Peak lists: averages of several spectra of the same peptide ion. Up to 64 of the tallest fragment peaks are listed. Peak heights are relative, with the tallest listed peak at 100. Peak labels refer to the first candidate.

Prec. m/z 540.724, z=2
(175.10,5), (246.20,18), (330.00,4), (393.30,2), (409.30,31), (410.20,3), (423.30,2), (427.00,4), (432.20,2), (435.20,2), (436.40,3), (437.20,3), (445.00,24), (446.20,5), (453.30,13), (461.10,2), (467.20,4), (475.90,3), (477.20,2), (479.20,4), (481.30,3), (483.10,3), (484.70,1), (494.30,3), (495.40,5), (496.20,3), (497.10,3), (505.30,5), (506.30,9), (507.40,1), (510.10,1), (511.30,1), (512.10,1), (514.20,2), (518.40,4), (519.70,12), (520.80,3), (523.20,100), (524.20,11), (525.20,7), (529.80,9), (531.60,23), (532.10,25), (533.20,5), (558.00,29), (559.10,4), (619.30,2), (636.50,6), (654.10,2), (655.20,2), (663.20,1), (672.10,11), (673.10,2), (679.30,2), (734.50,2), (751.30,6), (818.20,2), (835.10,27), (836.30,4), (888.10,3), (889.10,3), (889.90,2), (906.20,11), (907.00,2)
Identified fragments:
mz,ion
523.20,y_4+
409.30,y_3+
558.00,b_5+
835.10,b_7+
445.00,b_4+
531.60,prec-H2O++
246.20,y_2+
672.10,b_6+
906.20,b_8+
524.20,y_4+ 13C
506.30,y_4-NH3+
751.30,y_6+
175.10,y_1+
427.00,b_4-H2O+
559.10,b_5+ 13C
330.00,b_3+
410.20,y_3+ 13C
654.10,b_6-H2O+
673.10,b_6+ 13C
619.30,y_5-NH3+
507.40,y_4-NH3+ 13C
Proposed sequence: C[Pyro-carbamidomethyl]GEDLNYAR
Certainty: 99%
Protein: Pyruvate kinase II (pykA, P21599)
Protein's organism: Escherichia coli
Order taken from the database: C1-E3

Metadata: Sample: Escherichia coli. Method used for fragmentation: CID. Fragments were measured at unit resolution, so match them within 0.5 m/z.